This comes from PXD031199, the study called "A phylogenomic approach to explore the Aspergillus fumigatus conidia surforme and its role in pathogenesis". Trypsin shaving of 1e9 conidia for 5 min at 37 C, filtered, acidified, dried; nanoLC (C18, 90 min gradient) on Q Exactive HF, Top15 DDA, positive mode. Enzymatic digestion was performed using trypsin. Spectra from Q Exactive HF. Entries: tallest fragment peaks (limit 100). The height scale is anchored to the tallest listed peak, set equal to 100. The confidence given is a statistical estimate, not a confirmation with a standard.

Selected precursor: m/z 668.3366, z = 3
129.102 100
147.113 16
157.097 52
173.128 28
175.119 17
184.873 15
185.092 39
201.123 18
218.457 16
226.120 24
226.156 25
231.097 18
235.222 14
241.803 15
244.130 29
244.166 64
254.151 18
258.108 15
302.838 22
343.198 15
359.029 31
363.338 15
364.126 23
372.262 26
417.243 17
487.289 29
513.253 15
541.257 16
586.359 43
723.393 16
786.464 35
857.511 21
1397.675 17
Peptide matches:
- SPSSTVTEENNASIVDKPK (confidence 90%)
PTMs: none
Theoretical neutral mass: 2001.9855 Da
Precursor error: +1.2 ppm
Share of listed intensity explained: 62%
Backbone bonds with an ion: 7 of 18
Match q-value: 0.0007
Residues whose order the peaks leave open: S1-P2, S3-N11, A12-I14
Peaks accounted for:
m/z 129.10: y1-H2O
m/z 244.17: y2
m/z 157.10: a2
m/z 586.36: y5
m/z 185.09: b2
m/z 487.29: y4
m/z 244.13: a3
m/z 173.13: int TV-CO
m/z 372.26: y3
m/z 226.16: y2-H2O
m/z 857.51: y8
m/z 231.10: int TE
m/z 201.12: int TV
m/z 541.26: b6-H2O
m/z 147.11: y1
m/z 343.20: int VDK